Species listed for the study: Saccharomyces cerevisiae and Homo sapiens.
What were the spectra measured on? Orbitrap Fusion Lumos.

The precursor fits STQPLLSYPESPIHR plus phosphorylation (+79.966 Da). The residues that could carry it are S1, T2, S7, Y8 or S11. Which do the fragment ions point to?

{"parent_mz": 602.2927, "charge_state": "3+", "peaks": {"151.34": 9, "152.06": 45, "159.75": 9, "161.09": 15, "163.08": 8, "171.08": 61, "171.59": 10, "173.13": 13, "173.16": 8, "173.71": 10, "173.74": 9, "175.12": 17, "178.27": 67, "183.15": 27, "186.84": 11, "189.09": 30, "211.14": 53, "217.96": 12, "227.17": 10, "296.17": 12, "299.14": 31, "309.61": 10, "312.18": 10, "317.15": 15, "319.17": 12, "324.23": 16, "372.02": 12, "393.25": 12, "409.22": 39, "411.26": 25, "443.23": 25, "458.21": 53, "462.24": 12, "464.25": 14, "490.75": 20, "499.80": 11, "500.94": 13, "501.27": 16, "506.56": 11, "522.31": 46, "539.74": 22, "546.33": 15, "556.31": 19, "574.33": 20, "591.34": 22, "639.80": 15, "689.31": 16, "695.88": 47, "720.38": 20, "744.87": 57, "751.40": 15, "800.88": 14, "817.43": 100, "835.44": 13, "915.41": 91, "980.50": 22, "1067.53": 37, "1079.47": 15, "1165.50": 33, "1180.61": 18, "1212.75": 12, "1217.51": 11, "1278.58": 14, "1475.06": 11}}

y7^2 at 458.21, y5 at 689.31 and y7 at 915.41 can be matched with the modification on S11, but not with it on Y8. Localization to S11 is in line with y7^2 at 458.21, y8^2 at 539.74 and y7 at 915.41; localization to S7 is not. S11 fits y7^2 at 458.21, y12^2 at 744.87 and y7 at 915.41; the alternative, T2, fails to. So it is S11: STQPLLSYPES[Phospho]PIHR.

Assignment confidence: 0.99
Marked peaks:
mz,ion
161.09,a2
171.08,b2-18
175.12,y1
183.15,PL-28 internal
189.09,b2
211.14,PL internal
227.17,LL internal
296.17,y5-98^2
299.14,b3-18
312.18,y2
317.15,b3
324.23,PLL internal
409.22,y7-98^2
411.26,PLLS internal
458.21,y7^2
490.75,y8-98^2
522.31,y4
539.74,y8^2
574.33,PLLSY internal
591.34,y5-98
639.80,y10^2
689.31,y5
695.88,y12-98^2
720.38,y6-98
744.87,y12^2
817.43,y7-98
915.41,y7
980.50,y8-98
1067.53,y9-98
1165.50,y9
1180.61,y10-98
1278.58,y10